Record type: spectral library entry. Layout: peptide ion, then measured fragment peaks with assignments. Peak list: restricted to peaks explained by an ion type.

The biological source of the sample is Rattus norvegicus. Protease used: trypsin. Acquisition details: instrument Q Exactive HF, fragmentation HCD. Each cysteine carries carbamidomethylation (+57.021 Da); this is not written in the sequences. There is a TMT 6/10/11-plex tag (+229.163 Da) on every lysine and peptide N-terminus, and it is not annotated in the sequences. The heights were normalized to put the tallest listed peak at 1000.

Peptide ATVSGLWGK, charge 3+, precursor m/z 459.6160
159.092 738 imm. W, 230.170 119 cleaved tag, 301.209 65 b1
301.679 228 y3-NH3(2+), 376.276 193 y1, 402.256 92 b2
433.298 1000 y2, 473.333 71 a3, 501.325 96 b3
570.347 35 b4-H2O, 588.354 135 b4, 617.380 27 a5
619.378 298 y3, 627.370 74 b5-H2O, 645.378 623 b5
730.468 151 a6, 758.461 242 b6
How sure: 99%

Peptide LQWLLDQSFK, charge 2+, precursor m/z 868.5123
120.081 185 imm. F, 159.092 49 imm. W, 230.171 1000 cleaved tag
315.260 249 a1, 343.255 555 b1, 376.276 930 y1
443.322 60 a2, 471.314 525 b2, 523.348 198 y2
610.378 242 y3, 629.396 144 a3, 657.393 369 b3
720.424 57 y4-H2O, 721.418 119 y4-NH3, 738.437 577 y4
770.478 422 b4, 836.441 404 y5-NH3, 853.459 327 y5
859.513 109 precursor-H2O(2+), 860.007 234 precursor-NH3(2+), 883.562 207 b5
966.544 359 y6, 998.588 540 b6, 1079.629 274 y7
1126.653 117 b7, 1213.683 78 b8, 1265.717 199 y8
1376.751 59 y9-NH3, 1393.780 140 y9
How sure: 99%

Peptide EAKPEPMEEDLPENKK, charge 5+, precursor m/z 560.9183
102.056 72 imm. E, 199.107 28 internal-PE-CO, 227.103 56 internal-PE
229.102 21 internal-PM, 230.171 126 cleaved tag, 241.082 31 internal-EE-H2O
259.094 15 internal-EE, 261.091 18 internal-ME, 358.141 35 internal-EPM
358.563 132 y5(3+), 359.214 25 b1, 376.278 103 y1
394.257 135 b3(2+), 396.254 18 y6(3+), 424.294 136 y3(2+)
488.814 133 y4(2+), 507.306 460 b5(2+), 537.341 1000 y5(2+)
555.831 45 b6(2+), 593.879 75 y6(2+), 602.215 42 internal-PMEED
621.352 220 b7(2+), 651.399 83 y7(2+), 685.875 127 b8(2+)
715.916 43 y8(2+), 716.414 46 y8(2+) iso1, 750.393 47 b9(2+)
771.438 23 y9-H2O(2+), 771.920 31 y9-NH3(2+), 780.443 45 y9(2+)
798.897 32 b10-H2O(2+), 807.910 484 b10(2+), 864.449 22 b11(2+)
How sure: 99%

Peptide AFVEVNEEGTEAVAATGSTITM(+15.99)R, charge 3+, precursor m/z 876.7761
102.056 256 imm. E, 141.066 86 internal-GT-H2O, 143.118 55 internal-AV-CO
159.077 95 internal-GT, 171.113 98 internal-AV, 173.092 61 internal-AT
175.119 171 y1, 201.088 110 internal-EA, 213.087 111 internal-TE-H2O
214.118 58 internal-VN, 230.170 85 cleaved tag, 231.099 133 internal-TE
242.150 73 internal-AVA, 244.093 236 internal-NE, 259.094 95 internal-EE
270.109 245 internal-EGT-H2O, 288.120 104 internal-EGT, 301.208 61 b1
302.135 114 internal-TEA, 322.156 65 y2, 359.156 87 internal-GTEA
359.205 103 y3-CH4SO, 373.137 117 internal-NEE, 417.163 60 internal-EEGT
423.204 251 y3, 448.273 85 b2, 472.287 55 y4-CH4SO
536.290 108 y4, 547.346 335 b3, 573.337 73 y5-CH4SO
637.337 133 y5, 653.332 306 y13-H2O(2+), 660.369 146 y6-CH4SO
676.390 699 b4, 717.391 524 y7-CH4SO, 724.373 212 y6
757.446 61 b5-H2O, 775.456 1000 b5, 781.389 694 y7
818.439 452 y8-CH4SO, 882.436 543 y8, 935.474 82 y9-H2O
953.475 629 y9, 960.513 715 y10-CH4SO, 1006.494 151 y10-H2O
1018.543 578 b7, 1024.511 759 y10, 1059.580 213 y11-CH4SO
1123.583 265 y11, 1147.585 532 b8, 1194.618 143 y12
1204.604 201 b9, 1287.645 102 b10-H2O, 1288.632 56 b10-NH3
1434.688 93 b11, 1505.734 158 b12
How sure: 99%

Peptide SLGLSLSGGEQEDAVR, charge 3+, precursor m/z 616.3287
102.055 42 imm. E, 175.119 178 y1, 230.171 1000 cleaved tag
317.204 36 b1, 345.225 127 y3, 430.287 94 b2
459.316 48 a3, 460.254 136 y4, 469.305 45 b3-H2O
487.310 176 b3, 572.396 125 a4, 589.294 136 y5
600.393 253 b4, 659.431 46 a5, 669.413 323 b5-H2O
687.424 434 b5, 700.327 77 y6-NH3, 717.357 153 y6
782.501 53 b6-H2O, 800.506 98 b6, 887.533 69 b7
903.414 94 y8, 960.442 211 y9, 1047.475 278 y10
How sure: 99%